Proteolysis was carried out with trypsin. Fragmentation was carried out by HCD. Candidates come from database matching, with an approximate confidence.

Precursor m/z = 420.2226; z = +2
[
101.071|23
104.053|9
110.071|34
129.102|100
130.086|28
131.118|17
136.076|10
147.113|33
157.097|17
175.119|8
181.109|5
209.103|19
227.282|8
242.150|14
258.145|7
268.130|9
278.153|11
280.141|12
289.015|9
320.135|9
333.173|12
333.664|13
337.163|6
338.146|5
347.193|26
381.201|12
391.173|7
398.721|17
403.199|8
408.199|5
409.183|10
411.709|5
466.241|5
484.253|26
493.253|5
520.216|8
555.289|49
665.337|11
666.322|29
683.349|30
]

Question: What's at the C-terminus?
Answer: K, lysine.

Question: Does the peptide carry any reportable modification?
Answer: Yes, it is modified: carbamylation on the N-terminus.

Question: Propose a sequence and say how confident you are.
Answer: [+43.0058]-LQAHAEK
Certainty: 85%
Close rivals: none

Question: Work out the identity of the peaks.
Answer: {"a1": 129.102, "y5": 555.289, "immonium H": 110.071, "y1": 147.113, "y6": 683.349, "y6-NH3": 666.322, "y1-NH3": 130.086, "y4": 484.253, "y3": 347.193, "immonium Q": 101.071, "int AH": 209.103, "b1": 157.097, "y6-NH3(2+)": 333.664, "y6-H2O(2+)": 333.173, "int AHA": 280.141, "y6-H2O": 665.337, "int AHAE": 409.183, "b2-NH3": 268.130, "int HAE-H2O": 320.135, "y2-H2O": 258.145, "int QAH": 337.163, "int HAE": 338.146, "int AH-CO": 181.109, "precursor-NH3(2+)": 411.709, "y4-H2O": 466.241, "int QAHA": 408.199, "b4": 493.253}